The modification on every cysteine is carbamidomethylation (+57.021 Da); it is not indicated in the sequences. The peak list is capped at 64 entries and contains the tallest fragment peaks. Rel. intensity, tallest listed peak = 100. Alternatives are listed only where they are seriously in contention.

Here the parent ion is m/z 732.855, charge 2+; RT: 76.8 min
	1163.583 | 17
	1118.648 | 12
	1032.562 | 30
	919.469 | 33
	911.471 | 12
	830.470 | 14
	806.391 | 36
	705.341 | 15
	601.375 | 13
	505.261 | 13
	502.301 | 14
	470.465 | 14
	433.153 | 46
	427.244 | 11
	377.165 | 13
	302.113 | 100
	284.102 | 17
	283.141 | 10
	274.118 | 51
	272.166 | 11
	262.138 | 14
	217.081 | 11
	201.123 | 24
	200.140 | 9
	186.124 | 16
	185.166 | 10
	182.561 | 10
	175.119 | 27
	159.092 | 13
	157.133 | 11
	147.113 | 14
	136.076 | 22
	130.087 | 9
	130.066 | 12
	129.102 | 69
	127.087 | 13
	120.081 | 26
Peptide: DWMLITAEKDDK (99%)
Mods: none
Elemental formula: C64H101N15O22S
Calculated mass: 1463.6966 Da
Intensity explained: 62%
Bond coverage: 9 of 11
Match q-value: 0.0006
Measured neutral mass: 1463.695 Da
Assignments: 129.10 -> y1-H2O; 130.09 -> y1-NH3; 147.11 -> y1; 159.09 -> immonium W; 262.14 -> y2; 274.12 -> a2; 284.10 -> b2-H2O; 302.11 -> b2; 377.17 -> y3; 433.15 -> b3; 505.26 -> y4; 705.34 -> y6; 806.39 -> y7; 919.47 -> y8; 1032.56 -> y9; 1163.58 -> y10

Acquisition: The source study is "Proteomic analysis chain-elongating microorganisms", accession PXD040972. The sample: organism: Clostridium kluyveri-dominated enrichment culture; material: cell pellet; medium: mineral medium. Enzymatic digestion was performed using trypsin. Instrument and fragmentation method: Q Exactive, HCD.